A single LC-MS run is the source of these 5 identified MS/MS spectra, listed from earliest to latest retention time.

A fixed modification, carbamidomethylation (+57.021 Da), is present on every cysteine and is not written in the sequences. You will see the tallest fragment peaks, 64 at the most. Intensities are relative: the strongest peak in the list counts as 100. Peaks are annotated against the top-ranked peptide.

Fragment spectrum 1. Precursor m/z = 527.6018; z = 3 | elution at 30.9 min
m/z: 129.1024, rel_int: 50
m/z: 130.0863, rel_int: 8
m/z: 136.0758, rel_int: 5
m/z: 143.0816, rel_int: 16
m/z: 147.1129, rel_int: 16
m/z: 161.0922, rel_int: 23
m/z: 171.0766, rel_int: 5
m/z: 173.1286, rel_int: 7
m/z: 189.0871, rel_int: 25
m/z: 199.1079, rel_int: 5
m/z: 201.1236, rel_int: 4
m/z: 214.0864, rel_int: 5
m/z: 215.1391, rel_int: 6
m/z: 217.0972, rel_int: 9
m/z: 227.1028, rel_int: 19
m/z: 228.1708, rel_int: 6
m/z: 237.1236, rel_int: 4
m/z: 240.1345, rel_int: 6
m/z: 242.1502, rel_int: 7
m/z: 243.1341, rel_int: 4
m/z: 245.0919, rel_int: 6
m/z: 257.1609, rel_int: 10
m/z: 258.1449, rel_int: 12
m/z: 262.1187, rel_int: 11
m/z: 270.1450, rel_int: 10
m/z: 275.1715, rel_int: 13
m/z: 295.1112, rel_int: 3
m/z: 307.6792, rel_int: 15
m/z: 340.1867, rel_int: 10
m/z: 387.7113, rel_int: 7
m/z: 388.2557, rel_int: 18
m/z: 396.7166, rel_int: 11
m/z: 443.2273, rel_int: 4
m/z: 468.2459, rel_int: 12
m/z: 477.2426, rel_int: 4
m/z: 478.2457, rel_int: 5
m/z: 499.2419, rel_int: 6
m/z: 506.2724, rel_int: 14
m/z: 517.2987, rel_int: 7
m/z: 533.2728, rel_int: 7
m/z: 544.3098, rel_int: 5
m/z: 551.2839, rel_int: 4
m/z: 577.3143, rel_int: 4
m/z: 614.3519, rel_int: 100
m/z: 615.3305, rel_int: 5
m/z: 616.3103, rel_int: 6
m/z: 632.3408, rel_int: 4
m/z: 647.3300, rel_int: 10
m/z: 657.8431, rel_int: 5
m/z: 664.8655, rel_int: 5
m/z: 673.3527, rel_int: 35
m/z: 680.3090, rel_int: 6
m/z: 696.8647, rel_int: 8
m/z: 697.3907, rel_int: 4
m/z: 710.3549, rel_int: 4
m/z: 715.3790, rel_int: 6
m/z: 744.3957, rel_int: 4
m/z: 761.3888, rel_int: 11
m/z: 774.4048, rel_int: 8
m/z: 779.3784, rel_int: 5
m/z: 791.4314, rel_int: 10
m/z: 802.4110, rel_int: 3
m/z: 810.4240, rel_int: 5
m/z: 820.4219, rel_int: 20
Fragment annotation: 147.1129 is y(1); 275.1715 is y(2); 388.2557 is y(3); 517.2987 is y(4); 614.3519 is y(5); 307.6792 is y(5) 2+; 761.3888 is y(6); 647.3300 is y(10) 2+; 696.8647 is y(11) 2+; 189.0871 is b(2); 544.3098 is b(5); 673.3527 is b(6); 820.4219 is b(7); 129.1024 is y(1)-H2O; 130.0863 is y(1)-NH3; 257.1609 is y(2)-H2O; 258.1449 is y(2)-NH3; 697.3907 is y(6)-CH4SO; 615.3305 is y(10)-CH4SO 2+; 664.8655 is y(11)-CH4SO 2+; 171.0766 is b(2)-H2O; 270.1450 is b(3)-H2O; 802.4110 is b(7)-H2O; 161.0922 is a(2); 506.2724 is p-CH4SO 3+; 173.1286 is TV-CO internal; 199.1079 is PE-CO internal; 201.1236 is TV internal; 215.1391 is EI-CO internal; 227.1028 is PE internal; 228.1708 is VK internal; 242.1502 is IQ internal; 243.1341 is EI internal; 295.1112 is FM(+15.99) internal; 340.1867 is PEI internal; 468.2459 is PEIQ internal; 533.2728 is KQEF internal
Match: STVKQEFM(+15.99)PEIQK (probable, 90%)
Formula: C69H113N17O23S
Precursor error: -5.1 ppm
Organism: Sulfurospirillum multivorans
Stretches of unproven order: S1-T2, K4-Q5

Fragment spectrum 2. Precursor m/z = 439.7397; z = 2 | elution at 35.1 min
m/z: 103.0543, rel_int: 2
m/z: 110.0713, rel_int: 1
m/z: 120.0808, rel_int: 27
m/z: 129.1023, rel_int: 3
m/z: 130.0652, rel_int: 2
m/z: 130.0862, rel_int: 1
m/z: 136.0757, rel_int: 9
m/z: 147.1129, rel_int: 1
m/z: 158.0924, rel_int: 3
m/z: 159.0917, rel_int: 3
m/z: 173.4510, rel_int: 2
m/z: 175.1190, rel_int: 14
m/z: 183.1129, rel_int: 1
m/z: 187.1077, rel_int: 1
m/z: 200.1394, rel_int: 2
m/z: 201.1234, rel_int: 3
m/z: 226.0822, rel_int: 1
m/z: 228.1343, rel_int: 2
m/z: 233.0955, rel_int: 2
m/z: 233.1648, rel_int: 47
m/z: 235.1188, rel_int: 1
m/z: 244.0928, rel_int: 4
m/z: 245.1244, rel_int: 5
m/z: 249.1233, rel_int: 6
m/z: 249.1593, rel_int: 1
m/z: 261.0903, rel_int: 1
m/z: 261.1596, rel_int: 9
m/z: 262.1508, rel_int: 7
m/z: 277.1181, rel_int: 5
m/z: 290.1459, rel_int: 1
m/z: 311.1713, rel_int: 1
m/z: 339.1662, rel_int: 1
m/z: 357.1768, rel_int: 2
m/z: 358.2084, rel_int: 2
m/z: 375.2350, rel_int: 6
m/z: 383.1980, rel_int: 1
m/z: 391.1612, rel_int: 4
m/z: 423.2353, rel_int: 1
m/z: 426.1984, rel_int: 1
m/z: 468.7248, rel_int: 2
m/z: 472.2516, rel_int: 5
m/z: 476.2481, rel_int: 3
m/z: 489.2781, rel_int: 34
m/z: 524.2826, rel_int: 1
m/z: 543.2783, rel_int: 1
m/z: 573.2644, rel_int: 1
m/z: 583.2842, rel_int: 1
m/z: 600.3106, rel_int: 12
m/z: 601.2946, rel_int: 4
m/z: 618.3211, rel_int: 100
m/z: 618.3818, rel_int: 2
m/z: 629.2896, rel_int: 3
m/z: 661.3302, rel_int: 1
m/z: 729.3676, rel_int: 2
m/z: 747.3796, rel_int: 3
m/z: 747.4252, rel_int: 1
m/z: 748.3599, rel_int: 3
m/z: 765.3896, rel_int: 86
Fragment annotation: 175.1190 is y(1); 262.1508 is y(2); 375.2350 is y(3); 489.2781 is y(4); 618.3211 is y(5); 765.3896 is y(6); 383.1980 is y(6) 2+; 261.1596 is b(2); 158.0924 is y(1)-NH3; 245.1244 is y(2)-NH3; 358.2084 is y(3)-NH3; 472.2516 is y(4)-NH3; 601.2946 is y(5)-NH3; 747.3796 is y(6)-H2O; 748.3599 is y(6)-NH3; 233.1648 is a(2); 183.1129 is LS-H2O internal; 200.1394 is NL-CO internal; 201.1234 is LS internal; 226.0822 is EN-H2O internal; 228.1343 is NL internal; 244.0928 is EN internal; 249.1233 is FE-CO internal; 277.1181 is FE internal; 339.1662 is ENL-H2O internal; 357.1768 is ENL internal; 391.1612 is FEN internal; 120.0808 is imm F
Match: IFENLSR (secure, 99%)
Formula: C39H63N11O12
Precursor error: -1.0 ppm
Organism: Sulfurospirillum multivorans
Stretches of unproven order: none

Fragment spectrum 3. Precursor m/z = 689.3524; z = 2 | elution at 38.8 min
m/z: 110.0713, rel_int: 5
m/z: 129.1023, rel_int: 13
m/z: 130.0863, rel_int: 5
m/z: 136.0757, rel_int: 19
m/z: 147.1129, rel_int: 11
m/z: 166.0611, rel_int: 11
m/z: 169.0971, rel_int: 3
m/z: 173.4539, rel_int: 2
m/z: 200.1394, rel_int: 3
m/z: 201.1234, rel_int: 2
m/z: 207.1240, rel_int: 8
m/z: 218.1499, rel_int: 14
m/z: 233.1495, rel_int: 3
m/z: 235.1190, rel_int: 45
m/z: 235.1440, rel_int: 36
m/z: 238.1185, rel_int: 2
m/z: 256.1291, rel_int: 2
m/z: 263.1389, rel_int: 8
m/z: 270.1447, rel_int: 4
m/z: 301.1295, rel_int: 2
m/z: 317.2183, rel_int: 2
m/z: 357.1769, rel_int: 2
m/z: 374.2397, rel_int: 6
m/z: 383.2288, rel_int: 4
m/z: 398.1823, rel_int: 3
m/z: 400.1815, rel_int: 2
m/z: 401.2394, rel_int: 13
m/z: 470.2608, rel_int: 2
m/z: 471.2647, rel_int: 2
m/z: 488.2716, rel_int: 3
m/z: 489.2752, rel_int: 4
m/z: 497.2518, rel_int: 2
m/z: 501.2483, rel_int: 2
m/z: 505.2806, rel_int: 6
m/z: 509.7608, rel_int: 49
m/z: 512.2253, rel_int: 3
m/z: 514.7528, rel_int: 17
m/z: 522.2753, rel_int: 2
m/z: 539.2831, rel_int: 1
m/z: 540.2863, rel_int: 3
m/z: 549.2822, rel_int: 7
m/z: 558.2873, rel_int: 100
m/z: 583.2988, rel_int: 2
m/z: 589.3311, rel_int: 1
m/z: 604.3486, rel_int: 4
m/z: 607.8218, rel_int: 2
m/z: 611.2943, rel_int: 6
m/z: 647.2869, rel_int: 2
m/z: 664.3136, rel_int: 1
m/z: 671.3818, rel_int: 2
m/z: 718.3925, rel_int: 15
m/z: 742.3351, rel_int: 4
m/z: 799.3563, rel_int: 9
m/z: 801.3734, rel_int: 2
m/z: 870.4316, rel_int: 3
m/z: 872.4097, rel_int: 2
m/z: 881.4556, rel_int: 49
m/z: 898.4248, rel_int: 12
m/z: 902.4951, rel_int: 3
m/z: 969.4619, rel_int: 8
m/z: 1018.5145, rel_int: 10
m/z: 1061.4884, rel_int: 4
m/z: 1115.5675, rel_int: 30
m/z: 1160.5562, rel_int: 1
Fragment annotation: 147.1129 is y(1); 218.1499 is y(2); 317.2183 is y(3); 374.2397 is y(4); 505.2806 is y(5); 604.3486 is y(6); 718.3925 is y(7); 881.4556 is y(8); 1018.5145 is y(9); 509.7608 is y(9) 2+; 1115.5675 is y(10); 558.2873 is y(10) 2+; 607.8218 is y(11) 2+; 263.1389 is b(2); 497.2518 is b(4); 1061.4884 is b(9); 1160.5562 is b(10); 129.1023 is y(1)-H2O; 130.0863 is y(1)-NH3; 200.1394 is y(2)-H2O; 201.1234 is y(2)-NH3; 501.2483 is y(9)-NH3 2+; 235.1440 is a(2); 207.1240 is PH-CO internal; 235.1190 is PH internal; 301.1295 is HY internal; 398.1823 is PHY internal; 512.2253 is PHYN internal; 611.2943 is PHYNV internal; 742.3351 is PHYNVM internal; 110.0713 is imm H; 136.0757 is imm Y
Match: YVPHYNVMGVAK (secure, 99%)
Formula: C64H96N16O16S
Precursor error: -0.6 ppm
Stretches of unproven order: none

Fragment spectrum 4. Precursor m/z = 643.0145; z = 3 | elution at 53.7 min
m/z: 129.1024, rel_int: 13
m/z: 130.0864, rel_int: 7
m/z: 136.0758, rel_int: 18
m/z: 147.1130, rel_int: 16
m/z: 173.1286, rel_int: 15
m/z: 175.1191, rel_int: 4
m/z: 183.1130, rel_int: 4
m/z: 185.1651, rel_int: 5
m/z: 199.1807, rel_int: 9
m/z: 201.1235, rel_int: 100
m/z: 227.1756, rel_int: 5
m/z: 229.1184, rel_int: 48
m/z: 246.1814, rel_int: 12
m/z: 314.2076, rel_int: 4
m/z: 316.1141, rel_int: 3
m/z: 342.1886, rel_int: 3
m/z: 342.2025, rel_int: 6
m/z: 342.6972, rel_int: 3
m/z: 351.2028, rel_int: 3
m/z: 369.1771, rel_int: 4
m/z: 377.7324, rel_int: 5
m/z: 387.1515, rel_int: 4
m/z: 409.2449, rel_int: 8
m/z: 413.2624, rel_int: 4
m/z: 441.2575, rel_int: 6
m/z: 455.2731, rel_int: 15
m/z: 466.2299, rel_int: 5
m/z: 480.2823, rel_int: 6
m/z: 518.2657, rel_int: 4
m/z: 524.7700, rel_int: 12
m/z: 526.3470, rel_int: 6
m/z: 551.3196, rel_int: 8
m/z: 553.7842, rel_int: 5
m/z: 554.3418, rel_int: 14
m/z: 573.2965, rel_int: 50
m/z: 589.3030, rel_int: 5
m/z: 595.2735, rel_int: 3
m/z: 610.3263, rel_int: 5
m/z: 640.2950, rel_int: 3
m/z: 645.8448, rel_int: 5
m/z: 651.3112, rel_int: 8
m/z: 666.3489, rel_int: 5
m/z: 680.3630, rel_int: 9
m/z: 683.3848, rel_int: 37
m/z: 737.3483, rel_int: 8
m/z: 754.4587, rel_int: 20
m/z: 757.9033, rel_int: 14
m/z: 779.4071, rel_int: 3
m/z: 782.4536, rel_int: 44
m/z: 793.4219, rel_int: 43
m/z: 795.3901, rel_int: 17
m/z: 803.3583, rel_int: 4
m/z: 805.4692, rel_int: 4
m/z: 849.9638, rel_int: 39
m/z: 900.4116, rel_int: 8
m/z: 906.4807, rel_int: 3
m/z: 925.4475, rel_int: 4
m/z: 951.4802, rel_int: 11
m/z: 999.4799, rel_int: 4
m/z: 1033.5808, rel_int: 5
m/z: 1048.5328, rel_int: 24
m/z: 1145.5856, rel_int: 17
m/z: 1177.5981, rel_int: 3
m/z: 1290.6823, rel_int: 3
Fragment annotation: 147.1130 is y(1); 246.1814 is y(2); 409.2449 is y(3); 480.2823 is y(4); 551.3196 is y(5); 680.3630 is y(6); 795.3901 is y(7); 951.4802 is y(9); 1048.5328 is y(10); 524.7700 is y(10) 2+; 1145.5856 is y(11); 573.2965 is y(11) 2+; 757.9033 is y(14) 2+; 793.4219 is y(15) 2+; 849.9638 is y(16) 2+; 229.1184 is b(2); 342.2025 is b(3); 683.3848 is b(6); 782.4536 is b(7); 1033.5808 is b(10); 129.1024 is y(1)-H2O; 130.0864 is y(1)-NH3; 201.1235 is a(2); 314.2076 is a(3); 754.4587 is a(7); 199.1807 is LL-CO internal; 227.1756 is LL internal; 316.1141 is DEA internal; 342.1886 is ANR internal; 351.2028 is VPPG internal; 369.1771 is PGVD internal; 387.1515 is DEAA internal; 441.2575 is ANRV internal; 455.2731 is LANR internal; 466.2299 is PPGVD internal; 595.2735 is PPGVDE internal; 136.0758 is imm Y
Match: DLLANRVPPGVDEAAYVK (secure, 99%)
Formula: C86H139N23O27
Precursor error: +0.3 ppm
Organism: Sulfurospirillum multivorans
Stretches of unproven order: D1-L2, N5-R6

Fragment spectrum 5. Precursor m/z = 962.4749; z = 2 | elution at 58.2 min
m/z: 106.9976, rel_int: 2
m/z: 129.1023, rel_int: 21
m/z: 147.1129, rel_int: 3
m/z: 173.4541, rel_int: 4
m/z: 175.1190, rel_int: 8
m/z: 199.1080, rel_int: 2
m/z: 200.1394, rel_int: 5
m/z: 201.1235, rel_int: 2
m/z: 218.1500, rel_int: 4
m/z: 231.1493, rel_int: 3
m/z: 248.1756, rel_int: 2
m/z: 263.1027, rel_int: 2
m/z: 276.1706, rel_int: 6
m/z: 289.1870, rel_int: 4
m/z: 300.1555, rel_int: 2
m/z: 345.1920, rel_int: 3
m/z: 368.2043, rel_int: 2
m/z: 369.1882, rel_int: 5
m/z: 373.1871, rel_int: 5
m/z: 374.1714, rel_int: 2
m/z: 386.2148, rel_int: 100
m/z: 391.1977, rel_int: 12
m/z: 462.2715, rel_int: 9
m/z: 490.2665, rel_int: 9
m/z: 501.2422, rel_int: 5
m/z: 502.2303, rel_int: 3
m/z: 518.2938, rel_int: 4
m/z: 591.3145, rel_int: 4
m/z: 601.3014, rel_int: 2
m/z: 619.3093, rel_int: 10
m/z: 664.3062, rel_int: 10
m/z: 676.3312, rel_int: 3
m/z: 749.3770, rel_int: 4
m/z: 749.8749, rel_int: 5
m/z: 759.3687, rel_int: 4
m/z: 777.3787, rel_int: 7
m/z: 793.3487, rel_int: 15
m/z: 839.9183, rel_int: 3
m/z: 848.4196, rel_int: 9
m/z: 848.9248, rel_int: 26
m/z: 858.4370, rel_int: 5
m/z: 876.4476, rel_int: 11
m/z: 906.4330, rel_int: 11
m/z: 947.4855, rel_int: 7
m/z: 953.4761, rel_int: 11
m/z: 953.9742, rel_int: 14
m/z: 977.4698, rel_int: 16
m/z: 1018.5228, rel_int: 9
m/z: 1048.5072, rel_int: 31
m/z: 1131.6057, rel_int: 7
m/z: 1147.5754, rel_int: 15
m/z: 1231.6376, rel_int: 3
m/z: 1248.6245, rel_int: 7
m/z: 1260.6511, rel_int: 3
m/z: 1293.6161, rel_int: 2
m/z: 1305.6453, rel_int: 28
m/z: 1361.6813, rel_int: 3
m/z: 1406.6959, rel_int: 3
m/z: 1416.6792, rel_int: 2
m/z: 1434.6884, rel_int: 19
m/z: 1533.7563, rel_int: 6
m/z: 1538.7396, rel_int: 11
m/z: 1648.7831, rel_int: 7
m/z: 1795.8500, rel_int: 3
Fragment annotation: 175.1190 is y(1); 386.2148 is y(3); 501.2422 is y(4); 664.3062 is y(5); 793.3487 is y(6); 906.4330 is y(7); 977.4698 is y(8); 1048.5072 is y(9); 1147.5754 is y(10); 1248.6245 is y(11); 1305.6453 is y(12); 1434.6884 is y(13); 1533.7563 is y(14); 1648.7831 is y(15); 1795.8500 is y(16); 276.1706 is b(2); 391.1977 is b(3); 490.2665 is b(4); 619.3093 is b(5); 676.3312 is b(6); 777.3787 is b(7); 876.4476 is b(8); 947.4855 is b(9); 1018.5228 is b(10); 1131.6057 is b(11); 1260.6511 is b(12); 1538.7396 is b(14); 368.2043 is y(3)-H2O; 369.1882 is y(3)-NH3; 1416.6792 is y(13)-H2O; 373.1871 is b(3)-H2O; 374.1714 is b(3)-NH3; 601.3014 is b(5)-H2O; 759.3687 is b(7)-H2O; 858.4370 is b(8)-H2O; 1406.6959 is b(13)-NH3; 248.1756 is a(2); 462.2715 is a(4); 591.3145 is a(5); 953.4761 is p-H2O 2+; 201.1235 is TV internal; 263.1027 is FD internal; 953.9742 is p-H2O 2+ isotope
Match: KFDVEGTVAAIEYDPNR (secure, 99%)
Formula: C85H130N22O29
Precursor error: -1.1 ppm
Organism: Sulfurospirillum multivorans
Stretches of unproven order: P15-N16

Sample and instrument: The study's record names Sulfurospirillum multivorans and Sulfurospirillum cavolei NBRC 109482. Sample conditions: material: cells; extract: crude extract, short SDS gel cleanup. Digest: trypsin. Instrument = Orbitrap Fusion; fragmentation = HCD.